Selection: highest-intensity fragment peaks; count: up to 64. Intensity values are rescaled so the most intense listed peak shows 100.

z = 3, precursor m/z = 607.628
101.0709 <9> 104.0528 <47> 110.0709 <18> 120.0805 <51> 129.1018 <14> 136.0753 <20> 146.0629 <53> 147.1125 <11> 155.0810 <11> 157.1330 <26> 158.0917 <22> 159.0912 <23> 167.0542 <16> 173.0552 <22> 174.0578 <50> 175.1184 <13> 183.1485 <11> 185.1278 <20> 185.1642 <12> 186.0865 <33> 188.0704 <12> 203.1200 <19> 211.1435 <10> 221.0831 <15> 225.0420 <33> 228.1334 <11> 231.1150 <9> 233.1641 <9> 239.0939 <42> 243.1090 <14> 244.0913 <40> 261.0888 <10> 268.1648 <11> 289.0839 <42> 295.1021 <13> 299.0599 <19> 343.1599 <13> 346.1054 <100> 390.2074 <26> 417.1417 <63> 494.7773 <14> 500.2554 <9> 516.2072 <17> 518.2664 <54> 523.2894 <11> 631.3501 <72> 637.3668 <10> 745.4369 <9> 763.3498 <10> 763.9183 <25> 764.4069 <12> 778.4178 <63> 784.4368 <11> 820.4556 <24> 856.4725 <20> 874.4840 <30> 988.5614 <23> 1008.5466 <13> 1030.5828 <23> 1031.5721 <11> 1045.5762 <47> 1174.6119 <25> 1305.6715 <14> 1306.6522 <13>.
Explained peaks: 175.1184 y1, 390.2074 y3, 518.2664 y4, 631.3501 y5, 778.4178 y6, 988.5614 y8, 494.7773 y8²⁺, 1045.5762 y9, 523.2894 y9²⁺, 1174.6119 y10, 174.0578 b1, 289.0839 b2, 346.1054 b3, 417.1417 b4, 516.2072 b5, 158.0917 y1-NH3, 500.2554 y4-H2O, 146.0629 a1, 261.0888 a2, 155.0810 internal GP, 173.0552 internal DG, 183.1485 internal PL-CO, 203.1200 internal VM-CO, 211.1435 internal PL, 228.1334 internal GAV, 231.1150 internal VM, 244.0913 internal DGA, 268.1648 internal GPL, 343.1599 internal DGAV, 101.0709 imm(Q), 104.0528 imm(M), 120.0805 imm(F)
Match: (ac)-MDGAVMEGPLFLQSQR - 99%
Modified residues: acetylation on the N-terminus
Elemental formula: C78H125N21O25S2
Intensity explained: 63%
Backbone bonds with an ion: 13 of 15
Neutral mass: 1819.862 Da
Residues whose order the peaks leave open: P9-L10, S14-Q15

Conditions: Species of origin: Homo sapiens. Conditions of this sample: extract: whole proteome; method: triplex SILAC (light/medium/heavy), basic reversed-phase fractionation, Q Exactive; silac mix: light lenalidomide 1 uM, medium lenalidomide 10 uM, heavy DMSO; fraction: 13. Proteolysis: trypsin. The peptide ions were fragmented by HCD.